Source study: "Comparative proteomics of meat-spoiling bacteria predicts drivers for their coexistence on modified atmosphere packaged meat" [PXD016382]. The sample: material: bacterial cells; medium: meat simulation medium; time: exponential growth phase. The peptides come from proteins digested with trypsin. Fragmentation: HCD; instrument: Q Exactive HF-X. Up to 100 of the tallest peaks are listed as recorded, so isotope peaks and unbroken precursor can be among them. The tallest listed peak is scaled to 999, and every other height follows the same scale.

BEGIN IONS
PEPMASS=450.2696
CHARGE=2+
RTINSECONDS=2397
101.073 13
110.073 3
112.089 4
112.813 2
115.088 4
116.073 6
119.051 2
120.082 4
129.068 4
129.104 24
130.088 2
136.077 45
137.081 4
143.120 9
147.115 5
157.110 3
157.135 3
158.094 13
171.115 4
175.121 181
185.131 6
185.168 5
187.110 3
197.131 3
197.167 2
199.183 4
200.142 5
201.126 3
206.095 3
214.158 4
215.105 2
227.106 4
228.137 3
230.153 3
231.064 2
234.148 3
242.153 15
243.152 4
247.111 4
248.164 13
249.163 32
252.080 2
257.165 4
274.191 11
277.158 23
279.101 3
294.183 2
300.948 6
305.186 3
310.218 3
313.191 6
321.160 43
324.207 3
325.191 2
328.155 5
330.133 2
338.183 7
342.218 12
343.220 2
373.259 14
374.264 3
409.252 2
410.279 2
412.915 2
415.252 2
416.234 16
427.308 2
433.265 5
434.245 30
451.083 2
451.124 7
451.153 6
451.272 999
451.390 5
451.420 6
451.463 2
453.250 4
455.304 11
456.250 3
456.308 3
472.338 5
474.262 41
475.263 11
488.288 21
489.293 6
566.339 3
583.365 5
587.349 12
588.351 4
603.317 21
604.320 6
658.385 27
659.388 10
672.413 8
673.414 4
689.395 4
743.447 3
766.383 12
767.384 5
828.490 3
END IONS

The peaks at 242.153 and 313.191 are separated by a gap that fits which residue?
The spacing comes out at 71.038. That corresponds to alanine (A), residue mass 71.037.

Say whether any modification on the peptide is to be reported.
No reportable modification.

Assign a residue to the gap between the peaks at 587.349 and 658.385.
A residue mass of 71.037, that of alanine (A), matches the observed gap of 71.036.

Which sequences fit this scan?
AGIALPETK
Estimated probability: 99%
Close rivals: nothing close

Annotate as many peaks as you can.
y1 +K (147.115), y2 +T (248.164), y4 +PE (474.262), y5 +L (587.349), y6 +A (658.385), y8 +GI (828.490), b2 +AG (129.068), b3 +I (242.153), b4 +A (313.191), y1-H2O (129.104), y1-NH3 (130.088), y2-H2O (230.153), y4-H2O (456.250), a2 (101.073), a3 (214.158), y4 iso1 (475.263), y5 iso1 (588.351), y6 iso1 (659.388)